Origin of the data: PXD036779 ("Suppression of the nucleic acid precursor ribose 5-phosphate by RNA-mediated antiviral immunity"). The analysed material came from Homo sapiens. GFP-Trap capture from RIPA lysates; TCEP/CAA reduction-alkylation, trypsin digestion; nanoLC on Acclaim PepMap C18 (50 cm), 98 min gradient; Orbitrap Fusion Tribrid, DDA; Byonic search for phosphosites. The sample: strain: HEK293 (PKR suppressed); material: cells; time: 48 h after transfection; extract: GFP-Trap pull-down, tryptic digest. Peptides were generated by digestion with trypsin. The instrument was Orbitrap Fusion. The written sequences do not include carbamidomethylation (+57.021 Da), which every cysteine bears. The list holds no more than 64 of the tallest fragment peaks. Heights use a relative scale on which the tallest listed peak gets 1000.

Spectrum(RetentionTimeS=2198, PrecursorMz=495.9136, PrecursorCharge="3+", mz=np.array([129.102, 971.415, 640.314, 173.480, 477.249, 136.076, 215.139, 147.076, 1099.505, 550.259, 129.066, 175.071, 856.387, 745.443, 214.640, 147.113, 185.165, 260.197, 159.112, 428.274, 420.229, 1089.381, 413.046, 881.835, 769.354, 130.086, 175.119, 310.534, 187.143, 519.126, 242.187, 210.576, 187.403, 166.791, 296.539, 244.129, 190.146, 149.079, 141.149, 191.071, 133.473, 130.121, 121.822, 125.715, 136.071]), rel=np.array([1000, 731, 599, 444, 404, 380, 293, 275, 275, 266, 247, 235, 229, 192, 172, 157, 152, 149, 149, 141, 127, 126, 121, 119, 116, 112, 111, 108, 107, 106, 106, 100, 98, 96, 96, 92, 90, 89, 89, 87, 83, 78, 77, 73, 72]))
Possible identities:
  SSVLKDSEYGCLK, 0.99
Modified residues: only the fixed ones; Formula: C63H104N16O23S; Precursor error: +0.6 ppm; Bonds covered: 10 of 12; Organism: Homo sapiens
Fragment assignments: 129.102 (y1-18), 130.086 (y1-17), 136.076 (immonium Y), 147.076 (a2), 147.113 (y1), 175.071 (b2), 242.187 (y2-18), 244.129 (internal KD), 260.197 (y2), 420.229 (y3), 477.249 (y4), 550.259 (y9^2), 640.314 (y5), 769.354 (y6), 856.387 (y7), 971.415 (y8), 1099.505 (y9)